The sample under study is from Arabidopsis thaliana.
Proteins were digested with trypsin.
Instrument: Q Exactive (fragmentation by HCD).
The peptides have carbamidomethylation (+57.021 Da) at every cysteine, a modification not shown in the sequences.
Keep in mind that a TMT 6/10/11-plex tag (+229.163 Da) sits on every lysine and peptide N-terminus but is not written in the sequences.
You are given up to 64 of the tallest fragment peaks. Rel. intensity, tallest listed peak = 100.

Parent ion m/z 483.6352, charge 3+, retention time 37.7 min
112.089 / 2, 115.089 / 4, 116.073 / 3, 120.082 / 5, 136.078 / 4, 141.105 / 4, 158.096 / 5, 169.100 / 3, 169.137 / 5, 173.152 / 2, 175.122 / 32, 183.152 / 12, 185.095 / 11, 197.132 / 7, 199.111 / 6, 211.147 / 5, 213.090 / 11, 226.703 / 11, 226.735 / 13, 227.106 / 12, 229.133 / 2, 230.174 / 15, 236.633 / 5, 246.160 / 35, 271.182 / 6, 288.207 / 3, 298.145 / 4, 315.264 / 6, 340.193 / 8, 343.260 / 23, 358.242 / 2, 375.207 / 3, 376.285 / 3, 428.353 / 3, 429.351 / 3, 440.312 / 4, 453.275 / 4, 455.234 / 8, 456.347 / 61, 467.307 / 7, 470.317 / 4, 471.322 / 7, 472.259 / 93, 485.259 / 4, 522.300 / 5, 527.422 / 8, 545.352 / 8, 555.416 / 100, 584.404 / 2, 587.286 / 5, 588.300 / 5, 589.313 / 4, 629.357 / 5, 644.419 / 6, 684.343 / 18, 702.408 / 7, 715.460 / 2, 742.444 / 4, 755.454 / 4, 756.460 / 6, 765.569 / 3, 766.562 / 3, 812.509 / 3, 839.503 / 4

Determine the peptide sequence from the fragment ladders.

From precursor m/z 483.6352 and charge 3+, the neutral mass comes to 1447.884 Da.

y series, read from the C-terminus, starting from water plus a proton (19.018):
y1 175.122: +156.104 = R
y2 246.160: +71.038 = A
y3 375.207: +129.047 = E
y4 472.259: +97.052 = P
y5 587.286: +115.027 = D
y6 684.343: +97.057 = P
End of the y ladder to MH+: 764.55 = a gap, left open

The b series goes from the N-terminus, and its starting value is a proton (1.007):
b1 343.260: +342.253 = L/I with the terminal +229.16
b2 456.347: +113.087 = L/I
b3 555.416: +99.069 = V

Joining the ladders at b 555.416 and y 684.343: 210.14 = possibly L/I + P

Result: LLV<gap 210.14>PDPEAR, incomplete where a mass is shown. Any L could be I.

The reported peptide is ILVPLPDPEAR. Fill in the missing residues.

- PL: calculated 210.137, observed 210.14
Its calculated mass is 1447.860 Da, and the precursor gives 1447.884.

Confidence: 0.99
Marked peaks: 112.09 (imm. R-NH3), 158.10 (y1-NH3+), 169.14 (VP-CO internal), 175.12 (y1+), 183.15 (PL-CO internal), 185.10 (PD-CO internal), 197.13 (VP internal), 199.11 (PE-CO internal), 211.15 (PL internal), 213.09 (PD internal), 227.11 (PE internal), 229.13 (y2-NH3+), 230.17 (tag ion), 236.63 (y4++), 246.16 (y2+), 298.15 (PEA internal), 315.26 (a1+), 343.26 (b1+), 375.21 (y3+), 428.35 (a2+), 455.23 (y4-NH3+), 456.35 (b2+), 472.26 (y4+), 527.42 (a3+), 555.42 (b3+), 587.29 (y5+), 684.34 (y6+)